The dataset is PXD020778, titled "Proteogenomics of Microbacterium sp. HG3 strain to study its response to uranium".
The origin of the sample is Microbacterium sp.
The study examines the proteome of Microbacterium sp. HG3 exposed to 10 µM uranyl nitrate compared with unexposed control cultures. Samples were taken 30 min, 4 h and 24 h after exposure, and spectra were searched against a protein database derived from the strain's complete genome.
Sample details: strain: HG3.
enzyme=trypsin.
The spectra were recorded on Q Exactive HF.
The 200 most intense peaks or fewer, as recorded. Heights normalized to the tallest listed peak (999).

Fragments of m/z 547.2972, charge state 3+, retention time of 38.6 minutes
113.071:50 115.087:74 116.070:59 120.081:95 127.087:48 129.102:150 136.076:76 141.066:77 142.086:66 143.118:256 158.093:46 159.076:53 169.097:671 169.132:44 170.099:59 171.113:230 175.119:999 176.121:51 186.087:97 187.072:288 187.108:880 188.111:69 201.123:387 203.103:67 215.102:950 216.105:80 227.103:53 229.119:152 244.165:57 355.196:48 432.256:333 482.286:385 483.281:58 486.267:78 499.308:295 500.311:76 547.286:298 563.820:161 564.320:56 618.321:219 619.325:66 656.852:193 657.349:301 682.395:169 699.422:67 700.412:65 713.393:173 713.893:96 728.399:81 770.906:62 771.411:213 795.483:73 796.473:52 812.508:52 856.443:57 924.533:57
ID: VDLGEGQELTVPARR
Confidence in the match: 99%
Chemical formula: C69H118N22O24 | Calculated monoisotopic mass: 1638.8689 Da | Mass error: +0.5 ppm | Share of listed intensity explained: 75% | Backbone bonds with an ion: 8 of 14 | Measured neutral mass: 1638.870 Da | Order not shown by the fragments: G4-E5, G6-E8, T10-V11, P12-R14
Fragment annotation: 143.118 = internal LG-CO, 158.093 = y1-NH3, 159.076 = internal GE-CO, 169.097 = internal PA, 170.099 = internal PA M+1, 171.113 = internal LG, 175.119 = y1, 176.121 = y1 M+1, 186.087 = internal GQ, 187.072 = internal GE, 187.108 = a2, 188.111 = a2 M+1, 201.123 = internal TV, 215.102 = b2, 216.105 = b2 M+1, 229.119 = internal DL, 482.286 = y4-NH3, 499.308 = y4, 500.311 = y4 M+1, 563.820 = y10^2+, 564.320 = y10^2+ M+1, 656.852 = y12^2+, 657.349 = y12^2+ M+1, 682.395 = y6-NH3, 699.422 = y6, 713.393 = y13^2+, 713.893 = y13^2+ M+1, 770.906 = y14^2+, 795.483 = y7-NH3, 812.508 = y7, 924.533 = y8-NH3